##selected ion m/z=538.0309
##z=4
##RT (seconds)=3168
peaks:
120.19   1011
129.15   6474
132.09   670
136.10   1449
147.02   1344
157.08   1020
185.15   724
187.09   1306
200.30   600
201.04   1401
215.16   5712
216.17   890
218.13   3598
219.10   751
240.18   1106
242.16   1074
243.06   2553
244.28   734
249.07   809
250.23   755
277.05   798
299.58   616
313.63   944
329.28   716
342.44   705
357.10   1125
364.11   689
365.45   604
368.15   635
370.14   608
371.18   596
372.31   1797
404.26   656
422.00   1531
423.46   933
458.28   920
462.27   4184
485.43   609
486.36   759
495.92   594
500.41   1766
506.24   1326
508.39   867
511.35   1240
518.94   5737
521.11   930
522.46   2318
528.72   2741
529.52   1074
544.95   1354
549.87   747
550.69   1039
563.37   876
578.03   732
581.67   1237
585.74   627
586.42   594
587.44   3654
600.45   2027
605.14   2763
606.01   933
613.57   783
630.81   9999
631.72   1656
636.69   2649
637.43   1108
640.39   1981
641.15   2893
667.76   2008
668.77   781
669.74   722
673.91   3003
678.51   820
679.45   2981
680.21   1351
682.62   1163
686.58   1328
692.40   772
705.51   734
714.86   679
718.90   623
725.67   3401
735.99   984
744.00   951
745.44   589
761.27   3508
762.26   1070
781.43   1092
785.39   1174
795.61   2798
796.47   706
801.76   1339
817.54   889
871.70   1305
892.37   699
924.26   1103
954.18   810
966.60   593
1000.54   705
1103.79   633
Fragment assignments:
| m/z | ion |
|---|---|
| 129.15 | y1-H2O |
| 136.10 | immonium Y |
| 147.02 | y1 |
| 215.16 | a2 |
| 218.13 | y2 |
| 243.06 | b2 |
| 329.28 | y3-H2O |
| 372.31 | b3 |
| 462.27 | y8(2+) |
| 518.94 | y9(2+) |
| 550.69 | y16(3+) |
| 563.37 | y5-H2O |
| 605.14 | y11(2+) or b12-H2O(2+) |
| 636.69 | y18(3+) |
| 640.39 | y12(2+) |
| 725.67 | y14(2+) |
| 761.27 | y15(2+) |
| 785.39 | b15(2+) |
| 795.61 | y7 |
| 796.47 | y7+i |
| 954.18 | y18(2+) |
| 966.60 | b18(2+) |
Interpretation: LEEEKAGIAGDIKDVYAEAK
Conf.: confident, 99%
Theoretical neutral mass: 2148.0950 Da | Matched intensity: 37% | Bond coverage: 12 of 19 | Species: Methylorubrum extorquens | Precursor neutral mass: 2148.094 Da | Order taken from the database: L1-E2, G7-I8, A9-D11, D14-V15, Y16-E18

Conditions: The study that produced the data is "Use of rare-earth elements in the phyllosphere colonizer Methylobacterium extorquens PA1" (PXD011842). The sample material stems from Methylorubrum extorquens PA1. Digested with trypsin. The mass spectrometer used was Orbitrap Fusion, with HCD as the fragmentation method. Fragment tolerance: 0.5 m/z.